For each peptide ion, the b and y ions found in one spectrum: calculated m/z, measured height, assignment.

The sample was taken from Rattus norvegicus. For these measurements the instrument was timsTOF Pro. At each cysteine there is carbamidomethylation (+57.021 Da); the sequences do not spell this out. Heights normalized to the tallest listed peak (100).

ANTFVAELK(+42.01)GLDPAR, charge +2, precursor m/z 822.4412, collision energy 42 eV
287.135 25 b3
343.209 65 y3
434.203 22 b4
458.236 53 y4
533.272 25 b5
571.320 12 y5
604.309 13 b6
628.341 100 y6
733.352 23 b7
798.447 57 y7
846.436 7 b8
911.531 35 y8
1016.541 13 b9
1040.573 47 y9
1073.563 8 b10
1111.611 66 y10
1186.647 2 b11
1210.679 22 y11
1301.674 4 b12
1357.747 14 y12
1458.795 4 y13

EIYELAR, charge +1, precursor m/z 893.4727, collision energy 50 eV
246.156 78 y2
359.240 23 y3
406.197 91 b3
488.283 85 y4
535.240 62 b4
648.324 41 b5
764.430 100 y6

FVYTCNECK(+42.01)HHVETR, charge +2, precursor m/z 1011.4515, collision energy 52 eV
276.167 70 y2
405.209 98 y3
410.207 88 b3
504.278 60 y4
511.255 51 b4
641.337 64 y5
778.395 48 y6
785.329 35 b6
914.371 52 b7
948.501 56 y7
1108.532 22 y8
1237.574 100 y9
1351.617 34 y10
1511.648 42 y11
1612.695 32 y12

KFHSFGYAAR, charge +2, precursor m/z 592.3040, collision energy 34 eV
276.171 31 b2
413.230 64 b3
500.262 43 b4
537.278 45 y5
647.330 28 b5
684.346 57 y6
704.352 31 b6
771.378 100 y7
908.437 42 y8
938.452 32 b8
1009.489 31 b9
1055.506 20 y9

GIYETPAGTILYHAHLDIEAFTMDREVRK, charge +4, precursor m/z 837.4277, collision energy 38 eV
334.176 53 b3
463.219 17 b4
564.266 73 b5
732.356 39 b7
789.378 9 b8
861.946 74 y14(2+)
930.475 100 y15(2+)
983.507 7 b18(2+)
1116.055 66 y18(2+)

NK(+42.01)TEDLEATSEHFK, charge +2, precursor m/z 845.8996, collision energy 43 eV
285.156 100 b2
294.181 39 y2
386.203 50 b3
431.240 60 y3
515.246 23 b4
560.283 31 y4
630.273 27 b5
647.315 62 y5
743.357 62 b6
748.362 79 y6
819.400 28 y7
872.400 31 b7
943.437 30 b8
948.442 35 y8
1061.526 19 y9
1131.516 31 b10
1176.553 39 y10
1305.596 34 y11
1397.618 15 b12
1406.643 51 y12

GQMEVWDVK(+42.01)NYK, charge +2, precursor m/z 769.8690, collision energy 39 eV
310.176 79 y2
317.128 85 b3
424.219 63 y3
446.170 61 b4
545.239 57 b5
594.325 52 y4
693.393 100 y5
731.318 57 b6
808.420 73 y6
994.499 89 y7
1093.568 36 y8
1115.519 63 b9
1222.610 41 y9
1229.562 43 b10
1353.651 47 y10

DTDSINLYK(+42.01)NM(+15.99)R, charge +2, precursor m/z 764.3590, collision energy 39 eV
217.082 51 b2
322.154 25 y2
332.109 44 b3
419.141 77 b4
436.197 39 y3
532.225 37 b5
606.303 100 y4
646.268 88 b6
759.352 36 b7
769.366 99 y5
882.450 56 y6
922.415 35 b8
996.493 38 y7
1092.521 11 b9
1109.577 32 y8
1196.609 23 y9
1206.564 4 b10
1311.636 22 y10